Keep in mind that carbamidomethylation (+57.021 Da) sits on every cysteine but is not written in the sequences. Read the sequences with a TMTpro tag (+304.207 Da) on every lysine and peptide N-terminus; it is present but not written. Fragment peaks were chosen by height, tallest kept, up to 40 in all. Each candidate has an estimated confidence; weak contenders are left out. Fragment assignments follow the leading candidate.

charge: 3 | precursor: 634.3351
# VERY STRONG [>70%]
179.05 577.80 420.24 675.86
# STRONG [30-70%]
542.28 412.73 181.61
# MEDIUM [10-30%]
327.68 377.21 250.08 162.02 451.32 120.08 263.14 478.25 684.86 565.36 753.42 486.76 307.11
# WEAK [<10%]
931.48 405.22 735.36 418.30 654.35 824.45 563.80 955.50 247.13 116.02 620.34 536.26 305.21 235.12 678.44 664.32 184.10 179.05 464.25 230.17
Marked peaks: 179.05 -> y1 +C | 250.08 -> y2 +A | 307.11 -> y3 +G | 420.24 -> b1 +D | 654.35 -> b3 +PH | 327.68 -> b3²⁺ | 753.42 -> b4 +V | 377.21 -> b4²⁺ | 824.45 -> b5 +A | 412.73 -> b5²⁺ | 955.50 -> b6 +M | 478.25 -> b6²⁺ | 542.28 -> b7²⁺ +Q | 577.80 -> b8²⁺ +A | 684.86 -> b10²⁺ +LT | 675.86 -> b10-H2O²⁺ | 235.12 -> PH internal | 405.22 -> PHVA internal | 536.26 -> PHVAM internal | 664.32 -> PHVAMQ internal | 305.21 -> cleaved tag
Suggested sequence: DPHVAMQALTLLGAC (prob. 99%)
PTMs: only the fixed ones
Error: -1.9 ppm
Explained intensity: 75%
Backbone bonds with an ion: 11 of 14
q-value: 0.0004
Source protein: Signal transducing adapter molecule 1 (STAM, Q92783)
Protein positions: 58-72
Measured neutral mass: 1899.983 Da
Cleavage: one end was not made by the enzyme
Order taken from the database: P2-H3, L9-T10

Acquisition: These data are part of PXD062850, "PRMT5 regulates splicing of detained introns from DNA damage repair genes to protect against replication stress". Biological source: Homo sapiens. Sample conditions: material: Merkel cell carcinoma cells. For digestion, trypsin was used. Precursors were fragmented using HCD; instrument: Orbitrap Eclipse.